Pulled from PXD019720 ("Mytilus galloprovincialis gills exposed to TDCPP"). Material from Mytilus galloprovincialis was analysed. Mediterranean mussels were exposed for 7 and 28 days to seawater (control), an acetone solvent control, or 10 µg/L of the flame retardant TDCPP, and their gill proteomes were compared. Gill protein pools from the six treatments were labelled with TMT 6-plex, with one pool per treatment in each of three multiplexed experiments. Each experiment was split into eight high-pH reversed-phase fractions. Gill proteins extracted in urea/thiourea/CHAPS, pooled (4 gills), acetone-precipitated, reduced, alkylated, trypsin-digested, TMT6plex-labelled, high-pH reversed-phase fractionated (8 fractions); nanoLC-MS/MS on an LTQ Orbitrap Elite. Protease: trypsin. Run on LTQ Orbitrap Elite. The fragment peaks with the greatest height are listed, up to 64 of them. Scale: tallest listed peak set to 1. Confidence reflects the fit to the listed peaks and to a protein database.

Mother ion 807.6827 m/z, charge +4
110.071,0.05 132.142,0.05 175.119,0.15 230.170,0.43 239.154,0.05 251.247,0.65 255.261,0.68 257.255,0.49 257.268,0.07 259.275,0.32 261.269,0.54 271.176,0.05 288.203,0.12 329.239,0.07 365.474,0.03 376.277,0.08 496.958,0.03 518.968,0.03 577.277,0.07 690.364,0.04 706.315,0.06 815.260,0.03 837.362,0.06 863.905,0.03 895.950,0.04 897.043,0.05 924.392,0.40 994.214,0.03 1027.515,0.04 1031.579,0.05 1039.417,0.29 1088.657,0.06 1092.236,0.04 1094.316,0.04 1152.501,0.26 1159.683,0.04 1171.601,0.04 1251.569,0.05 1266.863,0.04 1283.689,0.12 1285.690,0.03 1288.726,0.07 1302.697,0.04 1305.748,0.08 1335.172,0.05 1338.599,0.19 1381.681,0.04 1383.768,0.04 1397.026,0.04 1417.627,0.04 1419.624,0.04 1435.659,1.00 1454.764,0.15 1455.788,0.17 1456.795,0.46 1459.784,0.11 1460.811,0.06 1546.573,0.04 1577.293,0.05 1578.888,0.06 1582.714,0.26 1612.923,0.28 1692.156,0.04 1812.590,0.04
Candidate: [TMT6plex]-K[TMT6plex]LC[Carbamidomethyl]VEAEK[TMT6plex]FPSVLDSMEC[Carbamidomethyl]EIR
Reliability: near certain
Molecular formula: C132[13C]12H238N31[15N]3O42S3
Theoretical neutral mass: 3226.7009 Da
Precursor error: +0.3 ppm
Matched intensity: 40%
Cleavages seen: 15 of 20
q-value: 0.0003
Observed mass: 3226.702 Da
Stretches of unproven order: K1-E5, C18-E19
Ion assignments: {"y1": 175.119, "whole tag": 230.170, "y2-NH3": 271.176, "y2": 288.203, "y4": 577.277, "y5": 706.315, "y6": 837.362, "b9²⁺": 897.043, "y7": 924.392, "y8": 1039.417, "b5": 1088.657, "y9": 1152.501, "b6": 1159.683, "y10": 1251.569, "b7": 1288.726, "y11": 1338.599, "y12-H2O": 1417.627, "y12": 1435.659, "y13": 1582.714}